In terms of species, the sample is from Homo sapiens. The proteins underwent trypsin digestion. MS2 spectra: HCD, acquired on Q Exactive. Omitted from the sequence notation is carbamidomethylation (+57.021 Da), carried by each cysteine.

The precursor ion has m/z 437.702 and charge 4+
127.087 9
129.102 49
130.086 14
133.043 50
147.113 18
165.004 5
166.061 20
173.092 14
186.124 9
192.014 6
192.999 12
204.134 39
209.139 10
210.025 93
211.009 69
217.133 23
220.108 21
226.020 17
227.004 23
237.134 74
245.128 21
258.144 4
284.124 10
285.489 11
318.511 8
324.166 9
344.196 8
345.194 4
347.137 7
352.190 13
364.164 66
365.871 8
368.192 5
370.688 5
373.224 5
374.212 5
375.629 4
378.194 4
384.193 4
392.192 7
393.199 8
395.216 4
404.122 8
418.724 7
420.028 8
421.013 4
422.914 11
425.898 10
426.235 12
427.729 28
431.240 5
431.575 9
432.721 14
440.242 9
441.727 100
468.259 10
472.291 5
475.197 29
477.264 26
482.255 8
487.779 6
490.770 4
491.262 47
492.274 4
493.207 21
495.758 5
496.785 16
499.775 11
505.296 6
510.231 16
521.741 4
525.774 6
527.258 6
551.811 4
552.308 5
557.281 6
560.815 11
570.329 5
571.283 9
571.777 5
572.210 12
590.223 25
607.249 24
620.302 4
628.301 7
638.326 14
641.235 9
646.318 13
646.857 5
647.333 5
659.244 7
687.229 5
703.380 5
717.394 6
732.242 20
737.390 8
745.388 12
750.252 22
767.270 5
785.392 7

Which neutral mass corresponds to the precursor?
Evaluating 4 × (m/z − 1.00728) gives 1746.779 Da.

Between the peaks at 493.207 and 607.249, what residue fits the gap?
Subtraction gives 114.042, which matches the residue mass of asparagine (N) (114.043).

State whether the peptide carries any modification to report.
Nope.

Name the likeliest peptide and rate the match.
VHSGEKPFVCNECGK (near certain, 99%)

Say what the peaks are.
147.113 [y1] | 204.134 [y2] | 364.164 [y3] | 493.207 [y4] | 607.249 [y5] | 237.134 [b2] | 324.166 [b3] | 510.231 [b5] | 638.326 [b6] | 368.192 [b7++] | 441.727 [b8++] | 491.262 [b9++] | 628.301 [b11++] | 129.102 [y1-H2O] | 130.086 [y1-NH3] | 186.124 [y2-H2O] | 347.137 [y3-NH3] | 475.197 [y4-H2O] | 590.223 [y5-NH3] | 750.252 [y6-NH3] | 375.629 [y6-NH3++] | 432.721 [b8-H2O++] | 482.255 [b9-H2O++] | 209.139 [a2] | 344.196 [internal-PFV] | 373.224 [internal-KPF] | 404.122 [internal-CNE] | 472.291 [internal-KPFV] | 133.043 [C(cam) immonium]